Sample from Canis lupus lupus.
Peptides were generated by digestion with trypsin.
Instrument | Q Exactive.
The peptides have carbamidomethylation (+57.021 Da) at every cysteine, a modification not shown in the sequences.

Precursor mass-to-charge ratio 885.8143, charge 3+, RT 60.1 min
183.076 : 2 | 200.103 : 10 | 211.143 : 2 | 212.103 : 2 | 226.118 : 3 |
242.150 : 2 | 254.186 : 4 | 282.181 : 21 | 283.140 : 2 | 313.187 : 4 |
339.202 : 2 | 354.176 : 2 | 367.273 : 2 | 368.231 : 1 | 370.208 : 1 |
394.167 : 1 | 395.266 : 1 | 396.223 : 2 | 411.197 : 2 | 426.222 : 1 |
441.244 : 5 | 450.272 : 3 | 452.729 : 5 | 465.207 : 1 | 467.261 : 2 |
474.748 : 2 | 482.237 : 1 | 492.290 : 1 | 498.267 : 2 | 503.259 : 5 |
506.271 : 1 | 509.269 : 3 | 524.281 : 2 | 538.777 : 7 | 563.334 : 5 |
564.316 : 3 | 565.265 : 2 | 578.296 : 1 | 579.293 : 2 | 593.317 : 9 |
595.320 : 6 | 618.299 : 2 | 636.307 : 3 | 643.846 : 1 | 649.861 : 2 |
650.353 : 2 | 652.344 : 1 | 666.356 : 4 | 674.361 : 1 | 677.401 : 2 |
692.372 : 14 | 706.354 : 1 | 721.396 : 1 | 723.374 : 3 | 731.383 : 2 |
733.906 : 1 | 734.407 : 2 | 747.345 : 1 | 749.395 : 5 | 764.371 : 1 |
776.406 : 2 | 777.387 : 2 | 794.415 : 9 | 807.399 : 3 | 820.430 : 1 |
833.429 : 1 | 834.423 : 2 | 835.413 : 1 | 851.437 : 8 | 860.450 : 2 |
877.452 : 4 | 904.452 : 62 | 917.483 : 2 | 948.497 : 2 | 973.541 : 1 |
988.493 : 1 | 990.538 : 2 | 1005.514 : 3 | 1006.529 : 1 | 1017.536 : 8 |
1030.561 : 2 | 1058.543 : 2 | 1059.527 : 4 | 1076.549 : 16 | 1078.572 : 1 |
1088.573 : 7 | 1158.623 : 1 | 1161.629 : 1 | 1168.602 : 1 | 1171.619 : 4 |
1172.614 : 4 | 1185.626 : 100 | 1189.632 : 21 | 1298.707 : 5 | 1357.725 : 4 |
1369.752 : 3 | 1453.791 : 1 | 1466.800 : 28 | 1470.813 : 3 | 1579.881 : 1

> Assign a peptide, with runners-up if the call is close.
* AQLQGPAGAGPGALPALPALPDEAFAVR - 99%

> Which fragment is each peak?
183.076 b(2)-NH3; 200.103 b(2); 211.143 internal LP; 212.103 internal GPG; 226.118 internal GPA; 242.150 internal QL; 282.181 internal ALP; 283.140 internal QGP; 313.187 b(3); 339.202 internal PGAL; 354.176 internal QGPA; 370.208 internal QLQ; 395.266 internal LPAL; 396.223 internal LQGP; 441.244 b(4); 450.272 internal PALPA; 452.729 y(8)^2; 492.290 y(4); 498.267 b(5); 509.269 y(9)^2; 563.334 y(5); 578.296 b(6)-NH3; 593.317 y(11)^2; 595.320 b(6); 649.861 y(12)^2; 666.356 b(7); 674.361 y(6)-H2O; 692.372 y(6); 706.354 b(8)-NH3; 723.374 b(8); 733.906 y(14)^2; 734.407 y(14)^2+i; 776.406 b(9)-H2O; 777.387 b(9)-NH3; 794.415 b(9); 807.399 y(7); 833.429 b(10)-H2O; 851.437 b(10); 904.452 y(8); 948.497 b(11); 988.493 b(12)-NH3; 1005.514 b(12); 1017.536 y(9); 1058.543 b(13)-H2O; 1059.527 b(13)-NH3; 1076.549 b(13); 1088.573 y(10); 1161.629 a(14); 1168.602 y(11)-NH3; 1171.619 b(14)-H2O; 1172.614 b(14)-NH3; 1185.626 y(11); 1189.632 b(14); 1298.707 y(12); 1357.725 b(16); 1369.752 y(13); 1453.791 b(17)-NH3; 1466.800 y(14); 1470.813 b(17); 1579.881 y(15)

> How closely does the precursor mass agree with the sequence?
By calculation the m/z is 885.8133, which means an error of +1.1 ppm.

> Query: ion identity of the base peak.
m/z 1185.626 is labelled y(11), which refers to the last 11 residues (PALPDEAFAVR), charge 1+.